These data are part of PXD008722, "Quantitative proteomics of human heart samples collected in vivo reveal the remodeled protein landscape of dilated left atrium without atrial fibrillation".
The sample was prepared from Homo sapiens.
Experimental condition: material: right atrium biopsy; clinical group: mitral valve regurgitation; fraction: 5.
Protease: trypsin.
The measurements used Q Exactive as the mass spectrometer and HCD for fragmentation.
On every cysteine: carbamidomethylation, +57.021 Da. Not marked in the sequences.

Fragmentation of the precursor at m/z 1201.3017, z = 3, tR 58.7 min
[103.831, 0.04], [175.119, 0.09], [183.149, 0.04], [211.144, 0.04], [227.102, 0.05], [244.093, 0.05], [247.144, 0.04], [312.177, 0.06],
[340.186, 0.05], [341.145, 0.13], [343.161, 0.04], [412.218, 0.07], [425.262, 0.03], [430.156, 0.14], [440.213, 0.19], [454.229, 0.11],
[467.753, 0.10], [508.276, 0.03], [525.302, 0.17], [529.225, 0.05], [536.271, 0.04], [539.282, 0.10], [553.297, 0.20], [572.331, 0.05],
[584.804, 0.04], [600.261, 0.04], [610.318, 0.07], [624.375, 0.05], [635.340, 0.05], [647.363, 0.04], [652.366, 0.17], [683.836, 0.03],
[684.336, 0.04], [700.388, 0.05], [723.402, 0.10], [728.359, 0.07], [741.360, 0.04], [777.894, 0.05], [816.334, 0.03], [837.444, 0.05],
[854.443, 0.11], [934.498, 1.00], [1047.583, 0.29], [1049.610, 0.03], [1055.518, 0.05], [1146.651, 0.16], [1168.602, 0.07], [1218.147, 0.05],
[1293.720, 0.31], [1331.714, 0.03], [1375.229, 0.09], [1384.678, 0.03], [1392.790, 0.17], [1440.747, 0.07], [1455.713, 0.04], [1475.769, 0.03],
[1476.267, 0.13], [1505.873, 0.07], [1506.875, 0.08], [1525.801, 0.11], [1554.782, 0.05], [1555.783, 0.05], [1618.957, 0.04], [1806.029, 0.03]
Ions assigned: 175.119 is y1, 312.177 is y2, 425.262 is y3, 572.331 is y4, 700.388 is y5, 837.444 is y6, 934.498 is y7, 467.753 is y7(2+), 1047.583 is y8, 1146.651 is y9, 1293.720 is y10, 647.363 is y10(2+), 1392.790 is y11, 1505.873 is y12, 1618.957 is y13, 1475.769 is y26(2+), 211.144 is b2, 340.186 is b3, 454.229 is b4, 553.297 is b5, 652.366 is b6, 723.402 is b7, 854.443 is b8, 1055.518 is b10, 1168.602 is b11, 1384.678 is b13, 1455.713 is b14, 1554.782 is b15, 536.271 is b5-NH3, 635.340 is b6-NH3, 183.149 is a2, 525.302 is a5, 624.375 is a6, 227.102 is internal PE, 244.093 is internal EN, 247.144 is internal VF, 341.145 is internal PEN, 343.161 is internal ENV, 430.156 is internal QDAD, 440.213 is internal PENV, 539.282 is internal PENVV, 610.318 is internal PENVVA, 1506.875 is y12 iso1, 1555.783 is b15 iso1
Candidate sequences:
- LPENVVAMSNLSEAVQDADLLVFVIPHQFIHR (0.95)
Mods: none | Formula: C163H257N43O47S | Theoretical neutral mass: 3600.8763 Da | Protein: Glycerol-3-phosphate dehydrogenase 1-like protein (GPD1L, Q8N335) | Position in protein: 71-102 | Taxon: Homo sapiens